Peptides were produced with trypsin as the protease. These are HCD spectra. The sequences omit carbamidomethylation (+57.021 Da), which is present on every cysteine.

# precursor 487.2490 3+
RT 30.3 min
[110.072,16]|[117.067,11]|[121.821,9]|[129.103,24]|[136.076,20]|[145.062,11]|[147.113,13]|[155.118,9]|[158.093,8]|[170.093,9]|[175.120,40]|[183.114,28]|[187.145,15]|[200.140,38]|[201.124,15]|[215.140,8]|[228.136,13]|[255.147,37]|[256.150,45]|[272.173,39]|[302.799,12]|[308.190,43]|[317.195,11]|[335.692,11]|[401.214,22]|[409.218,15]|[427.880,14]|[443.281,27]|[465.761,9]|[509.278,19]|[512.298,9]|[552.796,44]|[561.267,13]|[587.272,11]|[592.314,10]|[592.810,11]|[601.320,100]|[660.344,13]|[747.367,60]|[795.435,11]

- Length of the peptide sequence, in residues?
  Residues: 14.

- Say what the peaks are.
  y1 (175.12) | y5^2+ (308.19) | y7^2+ (409.22) | y8^2+ (465.76) | y9^2+ (509.28) | y10^2+ (552.80) | y11^2+ (601.32) | y11^3+ (401.21) | b2 (145.06) | y1-NH3 (158.09) | y11-H2O^2+ (592.31) | y11-NH3^2+ (592.81) | a2 (117.07) | int PSSLSD (587.27)

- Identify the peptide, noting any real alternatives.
  SGNPSSLSDIGNRR - 99%